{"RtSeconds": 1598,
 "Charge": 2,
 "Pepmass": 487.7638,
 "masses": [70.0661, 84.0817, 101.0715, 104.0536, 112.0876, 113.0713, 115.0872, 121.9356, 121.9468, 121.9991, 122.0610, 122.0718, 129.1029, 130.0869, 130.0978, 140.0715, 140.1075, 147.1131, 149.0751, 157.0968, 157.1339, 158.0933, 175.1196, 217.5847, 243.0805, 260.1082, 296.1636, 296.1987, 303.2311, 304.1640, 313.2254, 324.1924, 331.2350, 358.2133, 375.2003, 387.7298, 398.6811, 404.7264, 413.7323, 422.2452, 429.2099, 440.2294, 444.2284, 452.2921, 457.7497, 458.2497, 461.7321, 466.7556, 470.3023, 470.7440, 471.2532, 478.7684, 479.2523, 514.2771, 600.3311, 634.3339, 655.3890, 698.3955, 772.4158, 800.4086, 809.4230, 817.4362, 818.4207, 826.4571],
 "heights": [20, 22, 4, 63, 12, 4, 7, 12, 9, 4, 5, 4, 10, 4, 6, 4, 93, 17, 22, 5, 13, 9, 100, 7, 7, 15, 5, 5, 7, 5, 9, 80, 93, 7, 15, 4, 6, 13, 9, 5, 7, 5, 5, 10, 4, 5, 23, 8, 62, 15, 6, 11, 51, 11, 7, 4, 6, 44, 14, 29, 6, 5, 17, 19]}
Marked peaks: 175.12 = y1; 304.16 = y2; 375.20 = y3; 358.21 = y5++; 422.25 = y6++; 260.11 = b2; 444.23 = b3; 600.33 = b4; 800.41 = b6; 158.09 = y1-NH3; 514.28 = y4-NH3; 698.40 = y5-NH3; 826.46 = y6-NH3; 413.73 = y6-NH3++; 243.08 = b2-NH3; 772.42 = a6; 479.25 = p-NH3++; 101.07 = imm Q; 104.05 = imm M; 112.09 = imm R-NH3
Top hit: MQK[Propionyl]RAER
Certainty: high, 90%
Chemical formula: C39H71N15O12S; Calculated monoisotopic mass: 973.5127 Da; Precursor mass error: +0.3 ppm; Bonds covered: 6 of 6; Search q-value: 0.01; Organism: Homo sapiens; Residues the ladder does not order: none

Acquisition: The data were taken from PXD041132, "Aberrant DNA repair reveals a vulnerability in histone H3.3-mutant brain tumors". Organism(s): Homo sapiens. Conditions of this sample: strain: U2OS; material: cells (histone gel bands from total extract). The proteins had been digested by trypsin. Acquisition details: instrument Q Exactive HF, fragmentation HCD.